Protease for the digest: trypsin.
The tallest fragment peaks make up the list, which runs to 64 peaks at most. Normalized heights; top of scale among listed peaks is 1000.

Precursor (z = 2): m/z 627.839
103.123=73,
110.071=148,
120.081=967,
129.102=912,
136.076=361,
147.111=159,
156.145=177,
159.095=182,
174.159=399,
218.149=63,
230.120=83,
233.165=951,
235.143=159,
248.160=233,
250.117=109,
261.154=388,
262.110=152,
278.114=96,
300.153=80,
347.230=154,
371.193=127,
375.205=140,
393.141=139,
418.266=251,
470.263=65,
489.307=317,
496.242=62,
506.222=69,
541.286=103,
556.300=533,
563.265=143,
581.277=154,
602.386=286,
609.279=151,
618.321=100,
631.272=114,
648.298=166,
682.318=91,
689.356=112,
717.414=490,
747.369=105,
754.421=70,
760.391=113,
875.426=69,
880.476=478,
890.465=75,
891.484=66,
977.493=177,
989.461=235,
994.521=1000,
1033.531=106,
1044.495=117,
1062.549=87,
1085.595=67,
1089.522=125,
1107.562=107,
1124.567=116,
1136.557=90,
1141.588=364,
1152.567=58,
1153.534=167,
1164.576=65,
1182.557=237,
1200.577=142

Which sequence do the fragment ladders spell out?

Precursor record: m/z 627.839 | charge 2+ | neutral mass 1253.663 Da.

y ions read from the C-terminal end; the starting point is water plus a proton (19.018):
y1 147.111: +128.093 = K
y2 248.160: +101.049 = T
y3 347.230: +99.070 = V
y4 418.266: +71.036 = A
y5 489.307: +71.041 = A
y6 602.386: +113.079 = L/I
y7 717.414: +115.028 = D
y8 880.476: +163.062 = Y
y9 994.521: +114.045 = N
y10 1141.588: +147.067 = F
Subtracting the last y ion from MH+: 113.08 = L/I

The spectrum matches IFNYDIAAVTK, whose calculated mass is 1253.666 Da. Caveat: nothing in these steps tells L from I.

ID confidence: confident
Marked peaks: 120.081 immonium F | 129.102 y1-H2O | 136.076 immonium Y | 147.111 y1 | 233.165 a2 | 248.160 y2 | 250.117 internal-NY-CO | 278.114 internal-NY | 300.153 internal-DIA | 347.230 y3 | 371.193 internal-DIAA | 375.205 b3 | 393.141 internal-NYD | 418.266 y4 | 489.307 y5 | 506.222 internal-NYDI | 602.386 y6 | 717.414 y7 | 880.476 y8 | 977.493 y9-NH3 | 994.521 y9 | 1124.567 y10-NH3 | 1141.588 y10